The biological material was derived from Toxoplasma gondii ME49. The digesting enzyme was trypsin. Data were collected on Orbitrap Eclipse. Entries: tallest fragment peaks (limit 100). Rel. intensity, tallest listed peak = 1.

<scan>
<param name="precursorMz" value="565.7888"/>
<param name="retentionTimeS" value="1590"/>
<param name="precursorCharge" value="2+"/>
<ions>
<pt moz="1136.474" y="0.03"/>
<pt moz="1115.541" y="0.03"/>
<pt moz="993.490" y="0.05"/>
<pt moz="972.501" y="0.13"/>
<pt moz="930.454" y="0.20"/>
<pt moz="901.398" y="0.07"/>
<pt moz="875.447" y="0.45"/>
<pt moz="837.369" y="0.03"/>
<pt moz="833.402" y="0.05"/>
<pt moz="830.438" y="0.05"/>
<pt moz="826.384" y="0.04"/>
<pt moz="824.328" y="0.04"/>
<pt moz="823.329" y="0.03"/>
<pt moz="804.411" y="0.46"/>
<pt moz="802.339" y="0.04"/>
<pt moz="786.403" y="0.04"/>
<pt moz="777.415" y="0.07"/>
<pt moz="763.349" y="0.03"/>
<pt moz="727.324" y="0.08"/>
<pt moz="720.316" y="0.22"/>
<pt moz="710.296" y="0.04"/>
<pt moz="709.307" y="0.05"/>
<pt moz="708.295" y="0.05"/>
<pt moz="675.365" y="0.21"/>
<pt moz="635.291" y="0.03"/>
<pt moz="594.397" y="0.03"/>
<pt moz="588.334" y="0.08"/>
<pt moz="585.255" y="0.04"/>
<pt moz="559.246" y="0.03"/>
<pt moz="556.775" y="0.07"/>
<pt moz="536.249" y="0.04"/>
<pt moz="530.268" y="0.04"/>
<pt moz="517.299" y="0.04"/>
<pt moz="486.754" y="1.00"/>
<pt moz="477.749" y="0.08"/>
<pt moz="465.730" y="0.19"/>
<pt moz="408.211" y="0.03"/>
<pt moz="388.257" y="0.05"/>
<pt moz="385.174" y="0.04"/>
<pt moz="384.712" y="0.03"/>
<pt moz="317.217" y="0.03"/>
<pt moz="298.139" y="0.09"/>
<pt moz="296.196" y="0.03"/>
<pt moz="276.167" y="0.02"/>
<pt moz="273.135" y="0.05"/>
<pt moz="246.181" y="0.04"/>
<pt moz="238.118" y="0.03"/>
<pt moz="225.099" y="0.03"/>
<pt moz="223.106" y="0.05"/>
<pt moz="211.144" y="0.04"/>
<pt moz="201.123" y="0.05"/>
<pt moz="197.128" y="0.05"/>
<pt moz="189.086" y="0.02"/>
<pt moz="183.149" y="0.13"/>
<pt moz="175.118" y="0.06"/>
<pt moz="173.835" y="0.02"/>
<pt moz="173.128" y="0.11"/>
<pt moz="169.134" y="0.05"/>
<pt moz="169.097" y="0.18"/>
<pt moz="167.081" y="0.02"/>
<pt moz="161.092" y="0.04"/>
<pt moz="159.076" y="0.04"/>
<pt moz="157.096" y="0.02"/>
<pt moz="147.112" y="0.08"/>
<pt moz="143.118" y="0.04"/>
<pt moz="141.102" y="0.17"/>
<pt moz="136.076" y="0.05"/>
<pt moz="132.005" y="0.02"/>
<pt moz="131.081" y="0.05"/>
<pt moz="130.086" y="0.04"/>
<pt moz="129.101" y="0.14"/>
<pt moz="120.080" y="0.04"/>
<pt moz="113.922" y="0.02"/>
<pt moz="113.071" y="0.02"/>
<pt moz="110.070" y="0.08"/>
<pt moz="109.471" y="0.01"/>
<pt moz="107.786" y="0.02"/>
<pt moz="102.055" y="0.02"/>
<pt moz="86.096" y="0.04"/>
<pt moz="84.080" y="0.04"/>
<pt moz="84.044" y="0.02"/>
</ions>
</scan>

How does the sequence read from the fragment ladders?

The precursor at m/z 565.7888 with charge 2+ has a neutral mass of 1129.563 Da.

y-ion ladder, read starting at the C-terminus, from H2O plus a proton (19.018):
y1 147.112: +128.094 = K
y2 246.181: +99.069 = V
y3 317.217: +71.036 = A
y4 388.257: +71.040 = A
y5 517.299: +129.042 = E
y6 588.334: +71.035 = A
y7 675.365: +87.031 = S
y8 804.411: +129.046 = E
y9 875.447: +71.036 = A
y10 972.501: +97.054 = P
Beyond the last y ion, up to the whole peptide (MH+): 158.07 = a mass that would fit A + S, or G + T

The steps fix {158.07}PAESAEAAVK, where a mass stands for residues that they leave open.

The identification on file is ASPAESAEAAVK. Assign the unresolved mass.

158.07: AS, 158.069 by calculation
The whole peptide comes to 1129.562 Da, against 1129.563 measured.

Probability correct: 0.99
Peak identities:
immonium E-H2O: 84.044
immonium K-NH3: 84.080
immonium E: 102.055
y_1-H2O: 129.101
y_1-NH3: 130.086
a_2: 131.081
int. PA-CO: 141.102
y_1: 147.112
b_2: 159.076
int. PA: 169.097
b_3-H2O: 238.118
y_2: 246.181
int. PAE: 298.139
y_3: 317.217
int. SPAE: 385.174
y_4: 388.257
y_10-H2O++: 477.749
y_10++: 486.754
y_5: 517.299
y_11++: 530.268
prec-H2O++: 556.775
int. PAESAE: 585.255
y_6: 588.334
y_7: 675.365
y_8-H2O: 786.403
y_8: 804.411
y_9: 875.447
y_10: 972.501